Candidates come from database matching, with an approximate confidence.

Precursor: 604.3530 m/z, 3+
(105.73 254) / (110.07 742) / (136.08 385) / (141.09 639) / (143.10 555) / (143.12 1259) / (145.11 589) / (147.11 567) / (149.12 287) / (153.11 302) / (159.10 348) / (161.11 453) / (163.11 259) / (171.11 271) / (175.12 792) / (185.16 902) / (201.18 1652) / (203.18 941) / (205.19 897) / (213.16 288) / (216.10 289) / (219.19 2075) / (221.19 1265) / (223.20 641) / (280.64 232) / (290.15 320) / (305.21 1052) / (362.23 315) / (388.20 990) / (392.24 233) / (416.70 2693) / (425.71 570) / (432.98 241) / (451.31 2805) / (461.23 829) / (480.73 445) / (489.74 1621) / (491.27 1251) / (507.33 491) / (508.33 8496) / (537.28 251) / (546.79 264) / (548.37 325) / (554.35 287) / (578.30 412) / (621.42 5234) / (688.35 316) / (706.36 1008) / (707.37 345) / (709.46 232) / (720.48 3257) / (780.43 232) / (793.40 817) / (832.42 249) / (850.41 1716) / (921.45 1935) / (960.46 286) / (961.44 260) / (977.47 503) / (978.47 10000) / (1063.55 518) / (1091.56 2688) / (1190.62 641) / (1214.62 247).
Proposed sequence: [+304.2054]-GESQSGAGIVLGK[+304.2054]
Conf.: 0.99
Chemical formula: C64[13C]14H135N21[15N]2O25; Theoretical neutral mass: 1810.0410 Da; Precursor mass error: -2.1 ppm; Explained intensity: 65%; Bonds covered: 12 of 12; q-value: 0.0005; Protein's organism: Phaeodactylum tricornutum; Order not fixed by the main ion series: none
Annotated peaks: {"143.12": "internal GI-CO", "171.11": "internal GI", "185.16": "internal IV-CO", "213.16": "internal IV", "216.10": "internal SQ", "305.21": "whole tag", "362.23": "b1+", "451.31": "y1+", "491.27": "b2+", "508.33": "y2+", "578.30": "b3+", "621.42": "y3+", "688.35": "b4-H2O+", "706.36": "b4+", "720.48": "y4+", "793.40": "b5+", "850.41": "b6+", "921.45": "b7+", "960.46": "b8-H2O+", "961.44": "b8-NH3+", "978.47": "b8+", "1063.55": "a9+", "1091.56": "b9+", "1190.62": "b10+"}

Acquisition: The biological material was derived from Phaeodactylum tricornutum. Sample details: material: cells. The digest was prepared with trypsin. Instrument: LTQ Orbitrap Velos.